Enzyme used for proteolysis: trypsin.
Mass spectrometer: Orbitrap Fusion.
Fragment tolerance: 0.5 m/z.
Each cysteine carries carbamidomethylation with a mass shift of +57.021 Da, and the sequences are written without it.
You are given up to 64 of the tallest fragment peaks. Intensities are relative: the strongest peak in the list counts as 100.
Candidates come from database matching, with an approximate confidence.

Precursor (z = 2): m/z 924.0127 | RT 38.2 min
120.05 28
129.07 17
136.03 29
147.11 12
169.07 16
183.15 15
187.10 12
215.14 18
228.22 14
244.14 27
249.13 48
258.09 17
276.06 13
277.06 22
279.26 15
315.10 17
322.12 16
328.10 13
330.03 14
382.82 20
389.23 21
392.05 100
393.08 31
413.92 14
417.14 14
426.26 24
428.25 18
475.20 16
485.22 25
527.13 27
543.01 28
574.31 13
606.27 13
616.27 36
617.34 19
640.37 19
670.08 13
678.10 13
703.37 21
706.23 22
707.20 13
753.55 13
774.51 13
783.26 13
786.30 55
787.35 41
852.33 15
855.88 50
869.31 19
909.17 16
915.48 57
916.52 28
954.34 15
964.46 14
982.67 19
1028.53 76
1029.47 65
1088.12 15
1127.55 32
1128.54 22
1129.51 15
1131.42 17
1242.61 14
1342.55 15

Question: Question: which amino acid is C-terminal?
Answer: It is lysine (K).

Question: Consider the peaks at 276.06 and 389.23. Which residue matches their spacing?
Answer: The separation is 113.17, consistent with leucine or isoleucine (L/I) at residue mass 113.08.

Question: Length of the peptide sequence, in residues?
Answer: It contains 16 residues.

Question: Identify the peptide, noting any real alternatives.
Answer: IYDITNVLEGINILEK (prob. 0.99)

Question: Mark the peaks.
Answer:
m/z 392.05: b3
m/z 1028.53: y9
m/z 786.30: y7
m/z 249.13: a2
m/z 616.27: y5
m/z 1127.55: y10
m/z 393.08: b3 iso1
m/z 136.03: imm(Y)
m/z 485.22: y4-NH3
m/z 1128.54: y10 iso1
m/z 277.06: b2
m/z 389.23: y3
m/z 129.07: y1-H2O
m/z 258.09: y2-H2O
m/z 1342.55: y12
m/z 606.27: b5
m/z 276.06: y2
m/z 147.11: y1

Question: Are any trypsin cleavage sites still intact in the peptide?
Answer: The peptide contains none.

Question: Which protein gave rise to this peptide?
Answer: Transcription factor E2f1 (E2f1, Q27368, Drosophila melanogaster), residues 294 to 309.